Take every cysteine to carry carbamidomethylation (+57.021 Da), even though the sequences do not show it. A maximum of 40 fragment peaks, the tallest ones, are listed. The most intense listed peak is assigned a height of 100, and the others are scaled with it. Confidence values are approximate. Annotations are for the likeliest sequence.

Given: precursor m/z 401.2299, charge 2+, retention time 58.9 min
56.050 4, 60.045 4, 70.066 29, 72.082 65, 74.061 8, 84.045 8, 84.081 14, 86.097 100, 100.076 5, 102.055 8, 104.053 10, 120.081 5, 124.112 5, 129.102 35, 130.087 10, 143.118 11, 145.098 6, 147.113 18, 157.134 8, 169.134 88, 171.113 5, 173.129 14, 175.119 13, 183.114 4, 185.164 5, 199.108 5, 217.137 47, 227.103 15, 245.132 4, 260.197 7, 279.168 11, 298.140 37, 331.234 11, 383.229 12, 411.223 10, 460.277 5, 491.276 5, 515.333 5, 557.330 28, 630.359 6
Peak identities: 147.113: y1 +K | 260.197: y2 +I | 331.234: y3 +A | 460.277: y4 +E | 557.330: y5 +P | 279.168: y5 2+ | 245.132: b2 +LM | 129.102: y1-H2O | 130.087: y1-NH3 | 217.137: a2 | 199.108: int. PE-CO | 227.103: int. PE | 298.140: int. PEA | 411.223: int. PEAI | 70.066: immonium P | 84.045: immonium E-H2O | 84.081: immonium K-NH3 | 86.097: immonium L/I | 102.055: immonium E | 104.053: immonium M
Interpretation: LMPEAIK (98%)
Modifications: none | Formula: C36H64N8O10S | Theoretical neutral mass: 800.4466 Da | Share of listed intensity explained: 60% | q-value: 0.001 | Measured neutral mass: 800.445 Da | Stretches of unproven order: L1-M2

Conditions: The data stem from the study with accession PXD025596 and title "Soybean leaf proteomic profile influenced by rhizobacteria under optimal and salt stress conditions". The origin of the sample is Glycine max. Conditions of this sample: material: leaf; setting: growth chamber, vermiculite; time: 28 days after planting. The digesting enzyme was trypsin. Mass spectrometer used: Q Exactive HF.